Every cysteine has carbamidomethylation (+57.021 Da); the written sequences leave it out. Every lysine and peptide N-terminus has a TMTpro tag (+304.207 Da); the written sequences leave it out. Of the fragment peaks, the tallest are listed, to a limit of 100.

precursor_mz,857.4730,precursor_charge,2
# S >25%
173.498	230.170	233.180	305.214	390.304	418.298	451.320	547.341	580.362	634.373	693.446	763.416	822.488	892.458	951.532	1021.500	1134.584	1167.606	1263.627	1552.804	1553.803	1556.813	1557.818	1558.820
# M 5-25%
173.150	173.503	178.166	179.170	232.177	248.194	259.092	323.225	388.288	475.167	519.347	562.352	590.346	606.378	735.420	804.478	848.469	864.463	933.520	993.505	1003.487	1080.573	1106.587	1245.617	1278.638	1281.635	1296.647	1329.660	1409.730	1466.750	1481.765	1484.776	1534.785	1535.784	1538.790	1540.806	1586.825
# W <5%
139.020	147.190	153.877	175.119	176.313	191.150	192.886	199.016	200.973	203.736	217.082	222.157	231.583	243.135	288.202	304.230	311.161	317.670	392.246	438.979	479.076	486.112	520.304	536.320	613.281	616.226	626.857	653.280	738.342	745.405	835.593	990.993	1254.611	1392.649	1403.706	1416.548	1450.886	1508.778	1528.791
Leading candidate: LESEEELEK (99%)
Mods: only the fixed ones; Monoisotopic mass: 1712.9329 Da; Mass error: -0.9 ppm; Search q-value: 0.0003
Annotation: internal ES at 217.082; internal EL at 243.135; internal EE at 259.092; tag ion at 305.214; a1+ at 390.304; b1+ at 418.298; y1+ at 451.320; internal ESEE at 475.167; a2+ at 519.347; b2+ at 547.341; y2-H2O+ at 562.352; y2+ at 580.362; a3+ at 606.378; b3+ at 634.373; y3+ at 693.446; a4+ at 735.420; b4-H2O+ at 745.405; b4+ at 763.416; y4-H2O+ at 804.478; y4+ at 822.488; prec-H2O++ at 848.469; a5+ at 864.463; b5+ at 892.458; y5-H2O+ at 933.520; y5+ at 951.532; a6+ at 993.505; b6-H2O+ at 1003.487; b6+ at 1021.500; y6+ at 1080.573; a7+ at 1106.587; b7+ at 1134.584; y7+ at 1167.606; b8-H2O+ at 1245.617; b8+ at 1263.627; y8-H2O+ at 1278.638; y8+ at 1296.647

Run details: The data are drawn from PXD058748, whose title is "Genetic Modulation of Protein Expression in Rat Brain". Sampled organism(s): Rattus norvegicus. Digestion protease: trypsin. Recorded with HCD fragmentation (instrument: Orbitrap Fusion).